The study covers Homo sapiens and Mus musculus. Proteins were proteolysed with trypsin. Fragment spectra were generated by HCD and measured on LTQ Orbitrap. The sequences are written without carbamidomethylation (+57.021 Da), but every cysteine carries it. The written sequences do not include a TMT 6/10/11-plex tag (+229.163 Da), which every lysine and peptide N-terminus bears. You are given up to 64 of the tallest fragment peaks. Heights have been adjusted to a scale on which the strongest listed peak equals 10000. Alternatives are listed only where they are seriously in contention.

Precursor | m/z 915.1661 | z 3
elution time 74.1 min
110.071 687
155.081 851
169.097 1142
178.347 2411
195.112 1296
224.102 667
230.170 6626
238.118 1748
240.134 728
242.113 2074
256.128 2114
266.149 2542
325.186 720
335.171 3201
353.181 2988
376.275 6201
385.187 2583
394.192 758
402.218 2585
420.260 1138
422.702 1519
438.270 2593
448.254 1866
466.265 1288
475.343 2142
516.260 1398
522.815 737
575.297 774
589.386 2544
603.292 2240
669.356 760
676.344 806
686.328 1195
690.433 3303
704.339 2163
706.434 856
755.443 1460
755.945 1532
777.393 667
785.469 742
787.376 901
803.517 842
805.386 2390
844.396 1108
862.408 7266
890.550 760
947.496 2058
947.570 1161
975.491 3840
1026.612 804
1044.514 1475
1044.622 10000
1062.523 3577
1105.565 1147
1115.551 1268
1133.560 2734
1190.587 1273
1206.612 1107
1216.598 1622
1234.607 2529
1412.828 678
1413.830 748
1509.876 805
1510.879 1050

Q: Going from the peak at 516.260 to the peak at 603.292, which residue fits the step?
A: Peak-to-peak difference 87.032; matches serine (S), residue mass 87.032.

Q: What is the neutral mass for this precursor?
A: By the relation M = (m/z − 1.00728) × 3, M is 2742.476 Da.

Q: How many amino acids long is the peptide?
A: Its length is 25 residues.

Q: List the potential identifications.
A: GDGGSTTGLSATPPASLPGSLTNVK
Reliability: 0.99

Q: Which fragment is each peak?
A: 376.275: y1, 475.343: y2, 589.386: y3, 690.433: y4, 803.517: y5, 890.550: y6, 947.570: y7, 1044.622: y8, 522.815: y8^2+, 1412.828: y12, 1509.876: y13, 755.443: y13^2+, 402.218: b2, 516.260: b4, 603.292: b5, 704.339: b6, 805.386: b7, 862.408: b8, 975.491: b9, 1062.523: b10, 1133.560: b11, 1234.607: b12, 1026.612: y8-H2O, 686.328: b6-H2O, 787.376: b7-H2O, 844.396: b8-H2O, 1044.514: b10-H2O, 1115.551: b11-H2O, 1216.598: b12-H2O, 575.297: a5, 676.344: a6, 777.393: a7, 947.496: a9, 1105.565: a11, 1206.612: a12, 155.081: internal-PG, 169.097: internal-PA, 195.112: internal-PP, 224.102: internal-PGS-H2O, 238.118: internal-PAS-H2O, 242.113: internal-PGS, 256.128: internal-PAS, 266.149: internal-PPA, 353.181: internal-PPAS, 466.265: internal-PPASL, 230.170: cleaved tag, 755.945: y13^2+ isotope, 1413.830: y12 isotope, 1510.879: y13 isotope

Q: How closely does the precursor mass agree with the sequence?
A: The calculated value is m/z 915.1675, and the resulting error is -1.5 ppm.

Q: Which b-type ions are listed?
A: b2, b4, b5, b6, b7, b8, b9, b10, b11 and b12.

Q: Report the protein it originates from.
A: Serine/threonine-protein kinase B-raf (BRAF, P15056, Homo sapiens), residues 390 to 414 (shared; other genes: 1).

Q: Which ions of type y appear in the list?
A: y1, y2, y3, y4, y5, y6, y7, y8, y12 and y13.